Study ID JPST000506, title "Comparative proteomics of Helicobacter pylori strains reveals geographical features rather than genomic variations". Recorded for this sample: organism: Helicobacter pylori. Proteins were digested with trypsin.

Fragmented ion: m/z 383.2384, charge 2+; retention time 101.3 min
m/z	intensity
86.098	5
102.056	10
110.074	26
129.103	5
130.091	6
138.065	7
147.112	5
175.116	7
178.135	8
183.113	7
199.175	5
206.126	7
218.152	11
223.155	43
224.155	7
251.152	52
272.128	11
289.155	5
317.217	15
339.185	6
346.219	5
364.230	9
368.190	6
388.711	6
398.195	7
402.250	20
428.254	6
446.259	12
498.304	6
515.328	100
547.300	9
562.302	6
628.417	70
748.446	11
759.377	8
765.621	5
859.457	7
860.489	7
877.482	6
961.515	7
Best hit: HLLPSAK (confidence 90%)
Modifications: none
Chemical formula: C35H60N10O9
Theoretical neutral mass: 764.4545 Da
Precursor mass error: +10.1 ppm
Cleavages seen: 5 of 6
Protein's organism: Helicobacter pylori
Neutral mass: 764.462 Da
Assignments: 86.098 = imm(L/I), 110.074 = imm(H), 129.103 = y1-H2O, 130.091 = y1-NH3, 147.112 = y1, 218.152 = y2, 223.155 = a2, 224.155 = a2 isotope, 251.152 = b2, 346.219 = b3-H2O, 364.230 = b3, 402.250 = y4, 498.304 = y5-NH3, 515.328 = y5, 628.417 = y6